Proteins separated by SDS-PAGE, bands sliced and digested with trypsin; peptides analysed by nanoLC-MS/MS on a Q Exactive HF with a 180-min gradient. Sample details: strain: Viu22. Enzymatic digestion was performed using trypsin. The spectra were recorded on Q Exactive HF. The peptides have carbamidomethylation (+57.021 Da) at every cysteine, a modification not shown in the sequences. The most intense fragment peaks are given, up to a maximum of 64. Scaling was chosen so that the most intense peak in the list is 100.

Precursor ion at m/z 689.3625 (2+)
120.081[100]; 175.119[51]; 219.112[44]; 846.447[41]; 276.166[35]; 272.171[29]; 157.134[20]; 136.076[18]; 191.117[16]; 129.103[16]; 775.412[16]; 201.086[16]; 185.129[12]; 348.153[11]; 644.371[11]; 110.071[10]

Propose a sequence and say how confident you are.
1) FAEALAMVEVAAR (0.99)

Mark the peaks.
immonium F at 120.081; y1 at 175.119; b2 at 219.112; y8 at 846.447; int(AL-CO) at 157.134; a2 at 191.117; y7 at 775.412; int(AE) at 201.086; int(AL) at 185.129; b3 at 348.153; y6 at 644.371

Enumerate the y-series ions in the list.
y1, y6, y7 and y8.

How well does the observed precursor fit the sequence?
Taking 689.3634 as the calculated m/z, the error equals -1.3 ppm.

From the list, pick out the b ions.
b2 and b3.

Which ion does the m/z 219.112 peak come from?
The peak at m/z 219.112 is assigned to b2, which represents the first 2 residues (FA), charge 1+.